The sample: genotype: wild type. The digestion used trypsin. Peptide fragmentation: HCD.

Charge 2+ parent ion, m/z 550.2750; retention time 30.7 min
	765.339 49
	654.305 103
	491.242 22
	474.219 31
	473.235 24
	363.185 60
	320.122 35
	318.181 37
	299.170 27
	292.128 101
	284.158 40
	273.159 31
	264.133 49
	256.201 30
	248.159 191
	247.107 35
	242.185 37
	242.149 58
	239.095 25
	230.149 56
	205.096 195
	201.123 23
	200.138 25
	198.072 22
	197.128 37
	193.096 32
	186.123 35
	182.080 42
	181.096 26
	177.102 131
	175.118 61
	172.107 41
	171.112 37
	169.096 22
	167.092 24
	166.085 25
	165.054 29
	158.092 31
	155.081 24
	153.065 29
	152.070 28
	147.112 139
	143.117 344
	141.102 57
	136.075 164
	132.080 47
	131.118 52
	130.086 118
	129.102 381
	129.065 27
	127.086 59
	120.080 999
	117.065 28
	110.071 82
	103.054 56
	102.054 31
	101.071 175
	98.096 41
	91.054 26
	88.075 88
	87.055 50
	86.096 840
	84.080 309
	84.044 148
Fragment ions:
y1: 147.112
y2: 248.159
y3: 363.185
y4: 491.242
y5: 654.305
b2: 205.096
b3: 318.181
y1-H2O: 129.102
y1-NH3: 130.086
y2-H2O: 230.149
y4-H2O: 473.235
y4-NH3: 474.219
y6-NH3: 765.339
a2: 177.102
int. GL-CO: 143.117
int. GL: 171.112
int. LQ: 242.149
int. QY-CO: 264.133
int. QY: 292.128
int. GLQ: 299.170
immonium Q-NH3: 84.044
immonium K-NH3: 84.080
immonium L/I: 86.096
immonium Q: 101.071
immonium F: 120.080
immonium Y: 136.075
Putative peptide: FGLQYQDTK (firm)
Mods: none | Molecular formula: C50H74N12O16 | Calculated monoisotopic mass: 1098.5346 Da | Error: +0.8 ppm | Explained intensity: 77% | Cleavages seen: 7 of 8 | Measured neutral mass: 1098.535 Da | Order not fixed by the main ion series: F1-G2